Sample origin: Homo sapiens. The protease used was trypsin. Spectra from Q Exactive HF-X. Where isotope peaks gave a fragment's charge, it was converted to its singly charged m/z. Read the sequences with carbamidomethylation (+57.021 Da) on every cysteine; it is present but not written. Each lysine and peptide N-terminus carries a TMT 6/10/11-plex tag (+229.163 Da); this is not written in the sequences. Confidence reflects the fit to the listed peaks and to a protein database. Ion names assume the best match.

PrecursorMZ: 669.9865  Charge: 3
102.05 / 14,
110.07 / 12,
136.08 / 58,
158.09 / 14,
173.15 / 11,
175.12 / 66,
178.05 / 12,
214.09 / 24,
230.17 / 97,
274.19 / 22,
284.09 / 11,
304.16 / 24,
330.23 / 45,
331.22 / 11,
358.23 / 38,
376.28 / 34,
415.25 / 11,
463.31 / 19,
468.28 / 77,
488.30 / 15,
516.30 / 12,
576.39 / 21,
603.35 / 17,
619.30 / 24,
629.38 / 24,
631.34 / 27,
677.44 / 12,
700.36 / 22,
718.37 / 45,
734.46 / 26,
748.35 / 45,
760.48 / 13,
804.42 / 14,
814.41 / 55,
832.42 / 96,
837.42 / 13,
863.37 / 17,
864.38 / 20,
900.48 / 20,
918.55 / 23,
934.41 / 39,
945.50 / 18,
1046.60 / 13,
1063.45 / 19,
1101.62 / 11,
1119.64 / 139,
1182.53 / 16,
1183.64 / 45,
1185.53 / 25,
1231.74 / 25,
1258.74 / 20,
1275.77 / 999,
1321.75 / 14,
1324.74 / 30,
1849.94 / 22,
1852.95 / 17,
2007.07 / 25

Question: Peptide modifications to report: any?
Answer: Yes. Modification entry: deamidation on N9.

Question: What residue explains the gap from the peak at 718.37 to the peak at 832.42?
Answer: Observed 114.05, residue mass 114.04, matched to asparagine (N).

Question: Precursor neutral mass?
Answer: Result 2006.938 Da; calc: (m/z − 1.00728) × 3.

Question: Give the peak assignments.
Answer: 175.12 (y1 +R) | 274.19 (y2 +V) | 619.30 (y5 +SEE) | 748.35 (y6 +E) | 863.37 (y7 +N[Deamidated]) | 934.41 (y8 +A) | 1063.45 (y9 +E) | 331.22 (b1 +T) | 468.28 (b2 +H) | 631.34 (b3 +Y) | 718.37 (b4 +S) | 832.42 (b5 +N) | 945.50 (b6 +I) | 158.09 (y1-NH3) | 700.36 (b4-H2O) | 814.41 (b5-H2O) | 603.35 (a3) | 804.42 (a5) | 102.05 (immonium E) | 110.07 (immonium H) | 136.08 (immonium Y) | 230.17 (cleaved tag)

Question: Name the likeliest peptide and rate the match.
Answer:
1) THYSNIEAN[Deamidated]ESEEVR (prob. 99%)